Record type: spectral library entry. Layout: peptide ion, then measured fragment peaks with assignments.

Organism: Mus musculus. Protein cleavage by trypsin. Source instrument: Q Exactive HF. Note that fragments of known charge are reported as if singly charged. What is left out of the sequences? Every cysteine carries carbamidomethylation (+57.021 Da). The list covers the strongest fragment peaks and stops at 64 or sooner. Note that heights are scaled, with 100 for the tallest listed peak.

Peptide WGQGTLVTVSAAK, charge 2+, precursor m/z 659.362
98.438 4
100.231 4
101.071 31 immonium Q
111.431 3
129.101 16 y1-H2O
130.065 26
130.086 7 y1-NH3
132.080 15
136.075 6
147.112 10 y1
159.091 100 immonium W
160.042 3
170.059 27
176.019 3
178.053 13
179.037 4
182.080 4
186.087 5 internal GQ
187.087 6
187.890 3
197.127 3 internal TL-H2O
201.122 9 y2-NH3
210.025 16
211.009 5
215.140 4 internal TL
218.149 13 y2
224.065 4
227.081 11
244.107 14 b2
254.149 5
261.134 5
289.187 9 y3
309.119 5
337.187 4
339.164 14
341.181 6
342.076 3
355.138 9 b3-NH3
355.199 7
372.162 4 b3
376.218 33 y4
412.163 5 b4-NH3
412.214 6
475.284 11 y5
495.197 5
496.185 5
513.207 5 b5-NH3
525.296 4
528.802 8 y11-H2O++
535.313 4
576.333 39 y6
594.323 4
626.282 4
650.848 6 parent-NH3++
675.401 30 y7
747.397 7
788.477 20
889.530 8 y9
946.554 16 y10
947.535 4
1059.493 4
1127.877 5
1131.611 9
Match confidence: almost certain, 99%

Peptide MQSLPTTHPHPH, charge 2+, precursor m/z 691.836
104.053 84 immonium M
104.059 9
110.071 22 immonium H
120.081 23
129.138 8
130.086 18
143.017 7
149.074 41
156.077 30 y1
160.043 20
175.144 87
178.053 43
186.087 10
198.087 8
207.124 11
210.025 33
216.098 11
226.020 11
233.164 35
235.118 64 y2-H2O
243.080 36 b2-NH3
246.181 46
253.129 100 y2
257.125 21
260.106 85 b2
261.160 19
273.034 16
301.141 17
312.101 12
317.218 25
329.127 76 b3-H2O
333.155 8
347.138 61 b3
349.032 19
354.168 17 y6-H2O++
375.202 42
390.190 7 y3
404.194 16
413.264 26
414.230 10
418.243 8
419.201 7
431.261 73
437.215 24 internal PTTH
442.066 24
446.237 29
462.226 13 y8++
487.239 42 y4
489.285 9
517.279 13
529.154 14
544.347 7
555.313 12
601.204 11
602.075 29
604.092 16
643.333 9
671.322 38 internal PTTHPH
673.401 14
674.387 18
725.344 8 y6
786.382 10
923.444 85 y8
1123.554 7 y10
Match confidence: almost certain, 99%

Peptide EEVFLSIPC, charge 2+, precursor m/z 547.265
84.044 3 immonium E-H2O
84.081 2
84.746 1
86.096 24 immonium L/I
87.044 15
89.059 100
91.595 1
92.016 2
102.055 2 a1
103.038 2
104.052 4
107.032 1
110.071 3
113.060 1
117.091 2
120.080 10 immonium F
130.086 2
131.070 3
133.042 1 immonium C(cam)
133.060 2
133.086 65
136.075 3
160.042 3
167.081 1
169.096 2
175.095 2
177.112 10
177.963 1
178.053 6
179.048 22 y1
185.092 2
187.144 5
201.123 3
210.024 2
215.138 1
224.995 2
229.118 1
230.217 1
241.080 2 b2-H2O
247.144 3
259.092 7 b2
264.106 1
276.101 61 y2
283.433 2
312.154 4
327.152 2
330.179 3
340.148 4 b3-H2O
345.104 2
345.689 1
358.161 3 b3
427.178 2
441.196 7
464.216 2
540.260 2
819.486 2
Match confidence: highly likely, 90%

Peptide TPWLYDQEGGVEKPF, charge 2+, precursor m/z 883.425
129.102 77
130.064 6
136.075 84 immonium Y
159.078 5
159.091 68 immonium W
165.054 5
171.112 24 a2
178.052 13
182.081 15
183.149 6
198.087 6
199.070 8
199.107 10 b2
210.025 11
211.143 5
212.102 5
214.118 5 internal GGV
215.138 5
216.097 17
219.149 20
221.129 6
226.118 5
226.154 6 internal KP
238.118 8
240.134 38
247.144 7
256.145 12 internal PW-CO
263.138 100 y2
272.176 17 internal WL-CO
281.150 18
283.143 10
284.139 33 internal PW
297.156 7
300.170 9 internal WL
315.166 7
325.150 5
326.147 6
343.161 7 internal EGGV
344.157 7
358.179 11
367.176 7 b3-H2O
385.186 41 b3
391.233 17 y3
397.221 15 internal PWL
426.197 9
454.191 5
470.276 6 a4
473.206 9
480.261 5 b4-H2O
498.269 19 b4
574.255 5
675.313 5 internal PWLYD
689.276 12
776.360 9 b6
815.324 7
978.387 5
1105.504 5 y10
1129.501 8 b10-H2O
1158.464 12
1176.469 5
1237.783 13
1268.564 13
1269.588 7
1381.668 10 y12
Match confidence: almost certain, 99%

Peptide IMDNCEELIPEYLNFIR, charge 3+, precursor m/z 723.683
155.069 3
159.091 3
169.097 2
169.132 3
175.096 4
175.119 10 y1
177.112 14
178.052 2
195.122 4
197.128 2
199.108 16 internal PE-CO
217.135 2 a2
227.102 20 internal PE
228.132 2
235.117 2
239.149 2
249.159 2
251.104 2
259.091 2 internal EE
275.080 3 internal NC
283.176 3
287.148 2
288.203 2 y2
327.201 3
331.174 2
361.117 2 internal MDN
371.230 3
372.178 3 internal EEL
375.203 4 internal LNF
390.114 2
390.166 9 internal PEY
404.120 2 internal NCE
419.124 4 internal CEE
419.227 2
435.271 5 y3
474.201 2 b4
503.249 2 internal IPEY
519.148 2 internal DNCE
532.205 3 internal CEEL
532.291 3 y4-NH3
533.166 3 internal NCEE
549.315 14 y4
600.256 2
631.169 3
648.194 2
662.398 15 y5
685.292 3
744.250 6
761.274 5
762.200 2
779.225 2
825.459 45 y6
825.607 2
857.311 2
864.322 2 a7
874.329 2
875.297 6 b7-NH3
892.317 10 b7
936.485 4 y7-H2O
954.503 29 y7
988.382 2 b8-NH3
1034.539 3 y8-NH3
1035.523 2
1051.556 100 y8
Match confidence: almost certain, 99%